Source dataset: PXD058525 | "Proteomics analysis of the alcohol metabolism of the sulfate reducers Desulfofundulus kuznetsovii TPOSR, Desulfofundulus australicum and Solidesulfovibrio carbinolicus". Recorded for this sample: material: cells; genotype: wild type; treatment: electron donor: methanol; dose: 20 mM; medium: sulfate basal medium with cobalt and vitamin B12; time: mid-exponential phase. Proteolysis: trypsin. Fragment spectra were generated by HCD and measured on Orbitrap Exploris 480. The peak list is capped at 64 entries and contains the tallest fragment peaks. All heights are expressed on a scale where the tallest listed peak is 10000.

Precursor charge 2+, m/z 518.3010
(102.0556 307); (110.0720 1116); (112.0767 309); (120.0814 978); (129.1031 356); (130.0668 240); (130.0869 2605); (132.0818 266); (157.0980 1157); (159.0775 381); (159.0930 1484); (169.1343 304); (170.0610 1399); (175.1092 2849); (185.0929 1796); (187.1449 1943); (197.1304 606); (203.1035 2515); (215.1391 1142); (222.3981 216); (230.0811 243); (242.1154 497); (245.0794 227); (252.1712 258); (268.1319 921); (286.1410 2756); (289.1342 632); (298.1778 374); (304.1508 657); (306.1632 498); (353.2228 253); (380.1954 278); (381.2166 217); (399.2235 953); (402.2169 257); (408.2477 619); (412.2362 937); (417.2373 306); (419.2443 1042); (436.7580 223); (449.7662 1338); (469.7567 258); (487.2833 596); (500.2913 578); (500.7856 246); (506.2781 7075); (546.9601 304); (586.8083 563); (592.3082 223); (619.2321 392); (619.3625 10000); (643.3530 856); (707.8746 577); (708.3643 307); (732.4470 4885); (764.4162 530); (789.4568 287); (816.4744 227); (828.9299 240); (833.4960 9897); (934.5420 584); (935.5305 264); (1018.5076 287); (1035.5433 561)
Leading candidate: TTTLLSIMR
Assignment confidence: 99%
Chemical formula: C44H82N12O14S; Precursor error: +7.7 ppm; Backbone bonds with an ion: 7 of 8; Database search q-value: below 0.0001; Order not shown by the fragments: M8-R9
Matched peaks: 306.1632 -> y2 +MR; 419.2443 -> y3 +I; 506.2781 -> y4 +S; 619.3625 -> y5 +L; 732.4470 -> y6 +L; 833.4960 -> y7 +T; 934.5420 -> y8 +T; 203.1035 -> b2 +TT; 304.1508 -> b3 +T; 417.2373 -> b4 +L; 289.1342 -> y2-NH3; 402.2169 -> y3-NH3; 816.4744 -> y7-NH3; 408.2477 -> y7-H2O^2; 185.0929 -> b2-H2O; 286.1410 -> b3-H2O; 399.2235 -> b4-H2O; 175.1092 -> a2; 187.1449 -> int(TL-CO); 197.1304 -> int(TL-H2O); 215.1391 -> int(TL)